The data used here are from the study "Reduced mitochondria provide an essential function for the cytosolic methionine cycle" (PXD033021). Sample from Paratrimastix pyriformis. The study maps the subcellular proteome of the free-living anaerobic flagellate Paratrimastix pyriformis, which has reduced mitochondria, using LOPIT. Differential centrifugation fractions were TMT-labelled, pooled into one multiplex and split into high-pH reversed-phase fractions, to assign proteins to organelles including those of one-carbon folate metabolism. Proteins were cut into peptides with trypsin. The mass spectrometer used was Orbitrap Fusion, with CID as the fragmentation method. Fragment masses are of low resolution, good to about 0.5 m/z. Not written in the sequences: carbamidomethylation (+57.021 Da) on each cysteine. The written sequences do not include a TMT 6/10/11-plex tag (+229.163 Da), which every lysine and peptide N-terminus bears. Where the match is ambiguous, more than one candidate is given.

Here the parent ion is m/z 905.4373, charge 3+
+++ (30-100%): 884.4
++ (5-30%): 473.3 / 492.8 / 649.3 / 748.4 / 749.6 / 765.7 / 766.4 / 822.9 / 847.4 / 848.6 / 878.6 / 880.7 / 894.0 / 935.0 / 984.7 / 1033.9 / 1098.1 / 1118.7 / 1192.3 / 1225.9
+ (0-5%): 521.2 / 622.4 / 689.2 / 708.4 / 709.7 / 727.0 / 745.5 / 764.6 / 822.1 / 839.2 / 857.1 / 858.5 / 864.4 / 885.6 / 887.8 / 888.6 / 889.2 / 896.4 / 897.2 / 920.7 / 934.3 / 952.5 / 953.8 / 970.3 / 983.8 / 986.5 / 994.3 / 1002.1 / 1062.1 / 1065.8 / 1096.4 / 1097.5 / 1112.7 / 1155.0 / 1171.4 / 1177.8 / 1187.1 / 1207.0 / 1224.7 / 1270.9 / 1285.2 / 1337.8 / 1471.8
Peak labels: 521.2 is y4, 649.3 is y5, 748.4 is y6, 847.4 is y7, 1112.7 is y9, 622.4 is y10++, 745.5 is y12++, 896.4 is b6, 1033.9 is b16++, 1097.5 is b17++, 749.6 is y6 13C, 848.6 is y7 13C
Rank 1: ISM[Oxidation]GFDLSEMDMQHVVQFAQR
Est. probability: 0.90
Other contenders: ISMGFDLSEM[Oxidation]DMQHVVQFAQR (0.05)
Mods: oxidation on M3
Elemental formula: C114[13C]4H185N30[15N]O36S3
From protein: Nucleolar protein 56 (PAPYR_10545, A0ABQ8UBD6)
Position in protein: 1065-1085